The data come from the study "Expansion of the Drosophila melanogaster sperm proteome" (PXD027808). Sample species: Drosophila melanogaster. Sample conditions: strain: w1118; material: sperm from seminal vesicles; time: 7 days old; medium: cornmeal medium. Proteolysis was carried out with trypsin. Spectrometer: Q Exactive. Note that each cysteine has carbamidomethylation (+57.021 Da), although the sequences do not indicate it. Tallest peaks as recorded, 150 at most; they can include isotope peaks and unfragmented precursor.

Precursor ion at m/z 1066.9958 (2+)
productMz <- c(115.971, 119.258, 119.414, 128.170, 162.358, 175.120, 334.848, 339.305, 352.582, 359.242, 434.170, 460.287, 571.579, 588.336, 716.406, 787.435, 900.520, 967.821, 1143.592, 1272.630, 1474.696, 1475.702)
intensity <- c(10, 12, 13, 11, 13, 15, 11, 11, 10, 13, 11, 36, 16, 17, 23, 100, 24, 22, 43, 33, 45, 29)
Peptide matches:
- SAADEGQAMENEIAQQTIAR, 90%
Mods: none
Precursor mass error: -1.6 ppm
Backbone bonds with an ion: 10 of 19
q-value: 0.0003
From protein: Dynein heavy chain at 16F (Dhc16F, Q9VWZ3)
Residues: 3767-3786
Order not shown by the fragments: S1-Q7, A8-M9, N11-E12, I18-A19
Explained peaks: y7 at 787.435; y13 at 1474.696; y10 at 1143.592; y4 at 460.287; y11 at 1272.630; y13 M+1 at 1475.702; y8 at 900.520; y6 at 716.406; y5 at 588.336; y1 at 175.120; y3 at 359.242